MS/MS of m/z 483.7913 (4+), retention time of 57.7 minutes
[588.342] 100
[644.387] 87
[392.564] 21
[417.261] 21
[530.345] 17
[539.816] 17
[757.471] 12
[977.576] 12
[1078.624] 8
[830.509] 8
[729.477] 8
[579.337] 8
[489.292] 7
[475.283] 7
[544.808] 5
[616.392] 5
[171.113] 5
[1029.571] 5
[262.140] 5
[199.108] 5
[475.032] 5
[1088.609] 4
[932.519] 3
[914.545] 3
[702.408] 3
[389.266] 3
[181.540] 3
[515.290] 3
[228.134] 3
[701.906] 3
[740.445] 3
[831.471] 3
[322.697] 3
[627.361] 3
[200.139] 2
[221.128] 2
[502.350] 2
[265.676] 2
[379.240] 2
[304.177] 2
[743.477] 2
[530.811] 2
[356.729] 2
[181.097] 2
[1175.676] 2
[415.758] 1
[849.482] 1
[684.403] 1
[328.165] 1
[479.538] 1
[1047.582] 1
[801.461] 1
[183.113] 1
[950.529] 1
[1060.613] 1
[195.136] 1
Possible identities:
* RFILNLPTFSVRIIDK, probability 99%
Elemental formula: C91H150N24O22
Calculated monoisotopic mass: 1931.1357 Da
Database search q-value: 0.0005
Organism: Homo sapiens
Observed mass: 1931.136 Da
Explained peaks: 171.113 internal-PT-CO | 181.097 internal-PT-H2O | 199.108 internal-PT | 200.139 internal-LN-CO | 228.134 internal-LN | 262.140 y2 | 265.676 b4++ | 304.177 b2 | 322.697 b5++ | 379.240 b6++ | 389.266 a3 | 392.564 y10+++ | 415.758 y7++ | 417.261 b3 | 479.538 precursor-NH3++++ | 489.292 y8++ | 502.350 a4 | 530.345 b4 | 530.811 y9-H2O++ | 539.816 y9++ | 579.337 y10-H2O++ | 588.342 y10++ | 616.392 a5 | 627.361 b5-NH3 | 644.387 b5 | 701.906 y12++ | 702.408 y12++ isotope | 729.477 a6 | 740.445 b6-NH3 | 743.477 y6 | 757.471 b6 | 830.509 y7 | 977.576 y8 | 1060.613 y9-H2O | 1078.624 y9 | 1175.676 y10

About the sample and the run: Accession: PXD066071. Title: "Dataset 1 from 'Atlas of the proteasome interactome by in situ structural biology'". The sample analysed here came from Homo sapiens. Cells crosslinked with SDA and UV, streptavidin pull-down, TEV elution, digestion; peptides fractionated by size exclusion (Superdex 30) then SCX; Orbitrap Eclipse, BoxCar acquisition, optional FAIMS. Experimental condition: treatment: in situ SDA crosslinking with UV; fraction: SEC fraction 8. The peptides come from proteins digested with trypsin. Data were collected on Orbitrap Eclipse.